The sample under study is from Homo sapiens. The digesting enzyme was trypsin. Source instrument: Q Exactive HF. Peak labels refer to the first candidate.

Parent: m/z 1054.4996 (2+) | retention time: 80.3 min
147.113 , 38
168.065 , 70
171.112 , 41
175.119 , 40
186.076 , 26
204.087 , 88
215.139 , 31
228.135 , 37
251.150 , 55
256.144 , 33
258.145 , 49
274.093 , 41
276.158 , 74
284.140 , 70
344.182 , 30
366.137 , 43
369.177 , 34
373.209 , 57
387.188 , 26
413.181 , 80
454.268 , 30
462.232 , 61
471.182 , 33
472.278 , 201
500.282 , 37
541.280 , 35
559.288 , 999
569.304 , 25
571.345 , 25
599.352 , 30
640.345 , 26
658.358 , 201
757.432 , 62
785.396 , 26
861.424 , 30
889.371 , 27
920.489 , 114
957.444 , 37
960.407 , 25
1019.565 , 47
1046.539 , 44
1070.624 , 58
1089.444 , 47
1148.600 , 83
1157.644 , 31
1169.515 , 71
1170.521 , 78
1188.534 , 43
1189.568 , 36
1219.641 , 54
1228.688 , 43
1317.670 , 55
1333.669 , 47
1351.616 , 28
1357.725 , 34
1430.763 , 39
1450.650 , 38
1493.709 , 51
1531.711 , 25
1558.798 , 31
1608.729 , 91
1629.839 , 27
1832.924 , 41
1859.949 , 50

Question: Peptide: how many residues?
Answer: 18 amino acid residues.

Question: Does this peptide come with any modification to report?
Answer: Yes, this peptide has deamidation on Q3 and carbamidomethylation on C7.

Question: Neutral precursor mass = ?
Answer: It comes to 2106.985 Da, via (m/z − 1.00728) × 2.

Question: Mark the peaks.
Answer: 147.113 -> y1 | 276.158 -> y2 | 462.232 -> y3 | 559.288 -> y4 | 658.358 -> y5 | 757.432 -> y6 | 920.489 -> y7 | 1019.565 -> y8 | 1148.600 -> y9 | 1219.641 -> y10 | 1333.669 -> y11 | 1493.709 -> y12 | 1608.729 -> y13 | 861.424 -> y14²⁺ | 171.112 -> b2 | 387.188 -> b4 | 889.371 -> b8 | 960.407 -> b9 | 1089.444 -> b10 | 1188.534 -> b11 | 1450.650 -> b13 | 258.145 -> y2-H2O | 541.280 -> y4-H2O | 640.345 -> y5-H2O | 369.177 -> b4-H2O | 1170.521 -> b11-H2O | 1531.711 -> b14-H2O | 256.144 -> internal PW-CO | 284.140 -> internal PW | 413.181 -> internal PWE

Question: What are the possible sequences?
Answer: LGQ[Deamidated]SLDC[Carbamidomethyl]NAEVYVVPWEK
Chance of being right: 98%

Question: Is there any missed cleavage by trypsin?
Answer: No missed cleavages.

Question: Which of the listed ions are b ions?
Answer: b2, b4, b8, b9, b10, b11 and b13.

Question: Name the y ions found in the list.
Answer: y1, y2, y3, y4, y5, y6, y7, y8, y9, y10, y11, y12, y13 and y14.